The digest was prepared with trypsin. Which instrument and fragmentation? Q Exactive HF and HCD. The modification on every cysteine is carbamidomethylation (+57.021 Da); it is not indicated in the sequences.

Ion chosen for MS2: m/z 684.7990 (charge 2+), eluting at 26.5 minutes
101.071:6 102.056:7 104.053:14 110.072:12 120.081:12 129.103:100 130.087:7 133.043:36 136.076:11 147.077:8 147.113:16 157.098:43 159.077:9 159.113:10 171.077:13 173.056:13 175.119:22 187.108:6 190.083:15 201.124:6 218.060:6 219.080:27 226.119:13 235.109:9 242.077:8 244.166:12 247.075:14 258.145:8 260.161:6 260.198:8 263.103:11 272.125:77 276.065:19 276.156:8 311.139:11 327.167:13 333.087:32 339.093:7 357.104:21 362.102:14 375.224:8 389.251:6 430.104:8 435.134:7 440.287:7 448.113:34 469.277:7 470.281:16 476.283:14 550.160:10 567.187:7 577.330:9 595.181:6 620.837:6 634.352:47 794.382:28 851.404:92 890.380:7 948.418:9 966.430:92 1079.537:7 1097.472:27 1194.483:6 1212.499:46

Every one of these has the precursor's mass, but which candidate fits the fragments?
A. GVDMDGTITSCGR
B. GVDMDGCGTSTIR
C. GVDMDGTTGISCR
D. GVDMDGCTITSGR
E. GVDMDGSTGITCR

Answer: B
Matched b and y ions by option: 10 for A, 13 for B, 9 for C, 10 for D and 9 for E.

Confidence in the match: 0.99
Fragment annotation: y1 175.119 | y3 389.251 | y4 476.283 | y5 577.330 | y6 634.352 | y7 794.382 | y8 851.404 | y9 966.430 | y10 1097.472 | y11 1212.499 | b2 157.098 | b3 272.125 | b12 1194.483 | y9-H2O 948.418 | a2 129.103 | internal-GT 159.077 | internal-DG 173.056 | internal-GC 218.060 | internal-DM-CO 219.080 | internal-DM 247.075 | internal-DGC 333.087 | internal-DMD 362.102 | imm. M 104.053 | imm. C(cam) 133.043